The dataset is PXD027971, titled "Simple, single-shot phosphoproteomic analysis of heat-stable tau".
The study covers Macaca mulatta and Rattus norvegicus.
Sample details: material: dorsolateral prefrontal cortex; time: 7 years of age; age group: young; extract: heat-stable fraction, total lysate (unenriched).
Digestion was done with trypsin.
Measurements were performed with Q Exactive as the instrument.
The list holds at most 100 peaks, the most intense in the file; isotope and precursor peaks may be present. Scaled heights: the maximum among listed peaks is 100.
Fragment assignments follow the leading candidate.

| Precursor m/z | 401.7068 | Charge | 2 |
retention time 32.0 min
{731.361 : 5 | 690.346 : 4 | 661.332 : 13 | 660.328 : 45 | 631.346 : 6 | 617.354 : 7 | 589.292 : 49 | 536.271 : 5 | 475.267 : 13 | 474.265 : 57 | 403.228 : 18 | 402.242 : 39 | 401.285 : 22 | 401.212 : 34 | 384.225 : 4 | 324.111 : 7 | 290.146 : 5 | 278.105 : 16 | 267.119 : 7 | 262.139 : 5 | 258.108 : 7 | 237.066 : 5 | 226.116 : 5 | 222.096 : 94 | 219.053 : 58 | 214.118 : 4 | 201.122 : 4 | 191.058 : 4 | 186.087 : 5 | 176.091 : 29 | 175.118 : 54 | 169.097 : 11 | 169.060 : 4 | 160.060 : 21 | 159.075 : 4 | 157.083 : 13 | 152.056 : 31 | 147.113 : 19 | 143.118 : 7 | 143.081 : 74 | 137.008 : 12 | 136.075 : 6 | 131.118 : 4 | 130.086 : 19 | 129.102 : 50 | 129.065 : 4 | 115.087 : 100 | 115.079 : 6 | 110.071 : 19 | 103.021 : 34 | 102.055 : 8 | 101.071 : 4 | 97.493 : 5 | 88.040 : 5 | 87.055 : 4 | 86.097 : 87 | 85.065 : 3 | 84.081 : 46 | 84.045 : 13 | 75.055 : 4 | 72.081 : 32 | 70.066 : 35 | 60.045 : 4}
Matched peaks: 175.118 is y1, 290.146 is y2, 474.265 is y4, 589.292 is y5, 660.328 is y6, 731.361 is y7, 143.081 is b2, 214.118 is b3, 115.087 is a2, 258.108 is AAD internal, 86.097 is immonium L/I, 88.040 is immonium D, 475.267 is y4 iso1, 661.332 is y6 iso1
Assignment: AAADALN[+0.9840]R
Match confidence: high
Formula: C32H55N11O13; Precursor mass error: +1.2 ppm; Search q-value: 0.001; Observed mass: 801.399 Da; Residues whose order the peaks leave open: A5-L6